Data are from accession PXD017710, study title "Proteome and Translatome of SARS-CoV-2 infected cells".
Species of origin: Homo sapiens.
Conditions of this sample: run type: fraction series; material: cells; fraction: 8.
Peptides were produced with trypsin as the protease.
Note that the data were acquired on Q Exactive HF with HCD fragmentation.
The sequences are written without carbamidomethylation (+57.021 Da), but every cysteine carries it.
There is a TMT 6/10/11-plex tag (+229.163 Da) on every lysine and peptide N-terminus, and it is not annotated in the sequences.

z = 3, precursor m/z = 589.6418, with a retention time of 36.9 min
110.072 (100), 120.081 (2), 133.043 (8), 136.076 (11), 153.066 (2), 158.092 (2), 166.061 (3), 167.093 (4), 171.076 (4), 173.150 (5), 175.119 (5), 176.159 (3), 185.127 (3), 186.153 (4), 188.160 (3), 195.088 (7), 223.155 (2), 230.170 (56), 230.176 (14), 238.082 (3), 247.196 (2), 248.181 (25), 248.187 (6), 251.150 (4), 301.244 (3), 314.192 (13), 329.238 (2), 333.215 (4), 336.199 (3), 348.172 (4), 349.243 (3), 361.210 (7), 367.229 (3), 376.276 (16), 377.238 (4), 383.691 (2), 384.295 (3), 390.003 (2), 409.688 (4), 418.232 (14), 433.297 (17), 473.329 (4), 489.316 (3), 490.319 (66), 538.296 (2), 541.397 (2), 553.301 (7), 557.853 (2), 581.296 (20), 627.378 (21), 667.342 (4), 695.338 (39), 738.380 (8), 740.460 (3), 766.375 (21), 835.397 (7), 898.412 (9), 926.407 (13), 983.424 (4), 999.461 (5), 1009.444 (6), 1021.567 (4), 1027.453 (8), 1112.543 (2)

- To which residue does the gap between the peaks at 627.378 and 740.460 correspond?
  Between the peaks lies a gap of 113.082, matching leucine or isoleucine (L/I), for which the residue mass is 113.084.

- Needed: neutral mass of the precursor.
  1765.904 Da, which is the difference m/z − 1.00728 multiplied by 3.

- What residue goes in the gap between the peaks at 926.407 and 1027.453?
  The gap is 101.046, which matches threonine (T), residue mass 101.048.

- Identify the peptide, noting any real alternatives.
  MGYNACTLHGGK - 0.99

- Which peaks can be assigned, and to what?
  110.072: immonium H | 490.319: y_3 | 230.170: intact tag | 695.338: b_4 | 627.378: y_4 | 766.375: b_5 | 581.296: b_3 | 433.297: y_2 | 376.276: y_1 | 418.232: b_2 | 926.407: b_6 | 314.192: y_4++ | 136.076: immonium Y | 898.412: a_6 | 133.043: immonium C(cam) | 1027.453: b_7 | 738.380: a_5 | 553.301: a_3 | 361.210: b_1 | 195.088: HG internal | 1009.444: b_7-H2O | 999.461: a_7 | 333.215: a_1 | 667.342: a_4 | 251.150: LH internal | 167.093: HG-CO internal | 740.460: y_5 | 223.155: LH-CO internal

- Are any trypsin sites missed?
  No site was missed.